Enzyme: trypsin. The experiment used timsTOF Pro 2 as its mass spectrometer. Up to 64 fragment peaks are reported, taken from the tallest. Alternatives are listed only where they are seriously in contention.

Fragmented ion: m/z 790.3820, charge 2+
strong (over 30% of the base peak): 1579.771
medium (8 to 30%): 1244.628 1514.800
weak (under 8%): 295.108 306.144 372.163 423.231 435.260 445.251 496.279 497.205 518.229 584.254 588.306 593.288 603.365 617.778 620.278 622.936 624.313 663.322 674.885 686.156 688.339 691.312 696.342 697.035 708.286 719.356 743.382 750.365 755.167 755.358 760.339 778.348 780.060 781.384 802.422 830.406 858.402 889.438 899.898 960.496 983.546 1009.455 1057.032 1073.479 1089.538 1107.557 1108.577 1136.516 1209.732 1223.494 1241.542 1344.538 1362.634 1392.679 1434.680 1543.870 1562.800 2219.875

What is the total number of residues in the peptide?
Its length is 14 residues.

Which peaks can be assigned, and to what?
617.778 b11 2+; 620.278 b5; 663.322 a6; 691.312 b6; 696.342 y12 2+; 760.339 b7-H2O; 778.348 b7; 781.384 parent-H2O 2+; 802.422 y7; 960.496 y9; 1089.538 y10-H2O; 1107.557 y10; 1244.628 y11; 1362.634 b12; 1579.771 parent

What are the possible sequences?
TSFHFASLEDVQAK (0.99)

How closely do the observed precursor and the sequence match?
We calculate m/z 790.3912, so the error is -11.6 ppm.

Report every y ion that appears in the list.
y7, y9, y10, y11 and y12.

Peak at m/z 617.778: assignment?
At m/z 617.778: b11 2+, corresponding to the first 11 residues (TSFHFASLEDV), charge 2+.